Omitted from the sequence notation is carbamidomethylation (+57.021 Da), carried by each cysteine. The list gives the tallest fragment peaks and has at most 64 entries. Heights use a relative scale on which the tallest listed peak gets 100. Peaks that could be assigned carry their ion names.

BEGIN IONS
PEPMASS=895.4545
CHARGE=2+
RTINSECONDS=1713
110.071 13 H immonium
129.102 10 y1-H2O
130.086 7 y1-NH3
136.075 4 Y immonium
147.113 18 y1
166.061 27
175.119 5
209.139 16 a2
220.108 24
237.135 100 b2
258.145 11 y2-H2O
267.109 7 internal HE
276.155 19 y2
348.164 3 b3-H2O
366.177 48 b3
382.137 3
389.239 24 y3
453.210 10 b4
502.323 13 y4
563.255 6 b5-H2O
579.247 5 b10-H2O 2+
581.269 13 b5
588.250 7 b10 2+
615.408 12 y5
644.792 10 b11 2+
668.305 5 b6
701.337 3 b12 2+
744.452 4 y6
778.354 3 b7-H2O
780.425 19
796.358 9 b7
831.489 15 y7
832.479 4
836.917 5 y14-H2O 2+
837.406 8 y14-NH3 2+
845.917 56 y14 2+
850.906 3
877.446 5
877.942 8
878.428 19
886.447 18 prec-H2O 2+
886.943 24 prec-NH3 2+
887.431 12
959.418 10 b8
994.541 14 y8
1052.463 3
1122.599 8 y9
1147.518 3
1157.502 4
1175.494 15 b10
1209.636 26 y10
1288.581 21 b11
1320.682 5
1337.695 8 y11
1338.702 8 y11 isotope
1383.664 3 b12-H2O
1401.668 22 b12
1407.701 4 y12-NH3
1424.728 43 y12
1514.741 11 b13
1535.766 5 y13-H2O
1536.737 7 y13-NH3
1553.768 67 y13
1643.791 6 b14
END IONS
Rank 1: VHESQSQYSELLLEK
Reliability: 99%
PTMs: none; Molecular formula: C78H124N20O28; Calculated monoisotopic mass: 1788.8894 Da; Bonds covered: 14 of 14; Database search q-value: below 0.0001

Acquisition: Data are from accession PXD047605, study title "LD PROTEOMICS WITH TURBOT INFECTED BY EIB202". Organism(s): Scophthalmus maximus. Experimental condition: material: liver lipid droplets; time: 48 hours post-injection; treatment: PBS injection (control). Digestion: trypsin. The peptide ions were fragmented by HCD; the mass spectrometer was Q Exactive HF.